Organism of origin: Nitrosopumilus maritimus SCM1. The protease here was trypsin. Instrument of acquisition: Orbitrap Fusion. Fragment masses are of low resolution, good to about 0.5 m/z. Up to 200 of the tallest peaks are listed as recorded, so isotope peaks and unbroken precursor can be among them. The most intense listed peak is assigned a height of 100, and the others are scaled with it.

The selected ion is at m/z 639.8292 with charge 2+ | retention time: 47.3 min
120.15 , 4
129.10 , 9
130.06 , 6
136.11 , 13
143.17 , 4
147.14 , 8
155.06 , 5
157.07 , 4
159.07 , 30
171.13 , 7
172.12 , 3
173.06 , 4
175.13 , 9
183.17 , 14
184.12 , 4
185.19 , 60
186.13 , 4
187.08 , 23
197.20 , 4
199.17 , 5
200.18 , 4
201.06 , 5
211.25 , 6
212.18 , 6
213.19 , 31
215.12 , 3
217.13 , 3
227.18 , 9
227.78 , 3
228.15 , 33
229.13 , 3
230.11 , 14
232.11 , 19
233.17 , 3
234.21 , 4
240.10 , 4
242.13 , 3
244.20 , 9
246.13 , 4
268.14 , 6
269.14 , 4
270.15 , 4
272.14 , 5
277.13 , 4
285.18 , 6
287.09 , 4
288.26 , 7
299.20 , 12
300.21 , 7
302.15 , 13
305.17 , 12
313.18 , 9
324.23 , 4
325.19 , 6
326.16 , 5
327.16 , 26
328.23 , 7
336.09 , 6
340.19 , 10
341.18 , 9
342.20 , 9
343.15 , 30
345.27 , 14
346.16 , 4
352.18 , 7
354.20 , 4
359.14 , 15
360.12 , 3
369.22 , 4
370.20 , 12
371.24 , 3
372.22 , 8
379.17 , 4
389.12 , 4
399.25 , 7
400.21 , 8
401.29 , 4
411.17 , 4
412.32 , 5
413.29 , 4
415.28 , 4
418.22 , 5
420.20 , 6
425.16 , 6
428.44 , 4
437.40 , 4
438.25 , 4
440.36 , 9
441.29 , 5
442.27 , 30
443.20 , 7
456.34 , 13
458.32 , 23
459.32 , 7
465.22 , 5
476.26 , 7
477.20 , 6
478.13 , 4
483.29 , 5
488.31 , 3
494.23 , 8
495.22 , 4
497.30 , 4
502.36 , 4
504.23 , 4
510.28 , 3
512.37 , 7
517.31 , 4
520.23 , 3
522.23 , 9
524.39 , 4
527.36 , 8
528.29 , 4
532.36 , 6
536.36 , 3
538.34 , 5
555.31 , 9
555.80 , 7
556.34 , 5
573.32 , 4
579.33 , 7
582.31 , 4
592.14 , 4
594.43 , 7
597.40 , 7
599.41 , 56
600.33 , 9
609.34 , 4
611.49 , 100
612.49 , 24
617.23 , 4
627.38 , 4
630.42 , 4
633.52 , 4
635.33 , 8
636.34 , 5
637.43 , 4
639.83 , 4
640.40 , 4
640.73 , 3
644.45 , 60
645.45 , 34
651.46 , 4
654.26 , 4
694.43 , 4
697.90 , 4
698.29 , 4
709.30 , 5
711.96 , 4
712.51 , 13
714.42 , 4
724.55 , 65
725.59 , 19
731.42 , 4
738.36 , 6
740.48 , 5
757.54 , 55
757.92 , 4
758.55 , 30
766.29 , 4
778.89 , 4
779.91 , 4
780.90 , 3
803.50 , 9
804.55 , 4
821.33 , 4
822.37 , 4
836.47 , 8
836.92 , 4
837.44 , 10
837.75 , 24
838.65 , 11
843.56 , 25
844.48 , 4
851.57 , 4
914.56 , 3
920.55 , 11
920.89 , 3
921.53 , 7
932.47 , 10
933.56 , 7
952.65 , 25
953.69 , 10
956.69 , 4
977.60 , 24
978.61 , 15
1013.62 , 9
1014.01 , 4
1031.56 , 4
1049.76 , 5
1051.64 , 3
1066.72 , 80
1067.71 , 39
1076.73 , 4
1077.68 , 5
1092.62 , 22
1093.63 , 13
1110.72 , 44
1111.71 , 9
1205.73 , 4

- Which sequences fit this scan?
  - DADGYLWLLGR, firm, 99%

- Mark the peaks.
  175.13 y1; 232.11 y2; 345.27 y3; 458.32 y4; 644.45 y5; 757.54 y6; 920.55 y7; 977.60 y8; 1092.62 y9; 187.08 b2; 302.15 b3; 359.14 b4; 522.23 b5; 635.33 b6; 821.33 b7; 215.12 y2-NH3; 327.16 y3-H2O; 440.36 y4-H2O; 740.48 y6-NH3; 504.23 b5-H2O; 136.11 immonium Y; 360.12 b4 isotope; 459.32 y4 isotope; 978.61 y8 isotope; 1093.63 y9 isotope

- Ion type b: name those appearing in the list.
  b2, b3, b4, b5, b6 and b7.